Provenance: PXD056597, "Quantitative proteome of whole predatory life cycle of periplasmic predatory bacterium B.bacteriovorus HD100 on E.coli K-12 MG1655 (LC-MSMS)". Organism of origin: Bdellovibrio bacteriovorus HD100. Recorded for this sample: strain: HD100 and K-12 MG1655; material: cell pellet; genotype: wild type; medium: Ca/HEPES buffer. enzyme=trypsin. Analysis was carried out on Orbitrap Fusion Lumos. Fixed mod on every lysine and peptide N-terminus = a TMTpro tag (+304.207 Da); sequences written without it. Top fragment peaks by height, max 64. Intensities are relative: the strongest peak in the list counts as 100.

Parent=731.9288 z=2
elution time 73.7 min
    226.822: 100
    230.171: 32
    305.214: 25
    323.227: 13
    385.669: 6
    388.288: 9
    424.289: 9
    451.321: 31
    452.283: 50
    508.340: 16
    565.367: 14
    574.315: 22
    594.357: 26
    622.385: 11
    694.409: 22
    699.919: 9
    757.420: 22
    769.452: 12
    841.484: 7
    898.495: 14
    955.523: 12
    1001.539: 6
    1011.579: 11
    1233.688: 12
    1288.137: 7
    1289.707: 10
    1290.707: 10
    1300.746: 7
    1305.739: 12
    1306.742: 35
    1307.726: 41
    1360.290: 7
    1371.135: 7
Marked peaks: 451.321: y1, 508.340: y2, 622.385: y3, 769.452: y4, 898.495: y5, 1011.579: y6, 452.283: b1, 565.367: b2, 694.409: b3, 841.484: b4, 955.523: b5, 424.289: a1, 305.214: whole tag
Best hit: FIEFNGK
Conf.: near certain, 99%
Other possibilities: none
Molecular formula: C57[13C]14H109N11[15N]4O17; Monoisotopic mass: 1461.8477 Da; Explained intensity: 37%; Cleavages seen: 6 of 6; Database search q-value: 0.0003; Measured neutral mass: 1461.843 Da; Stretches of unproven order: none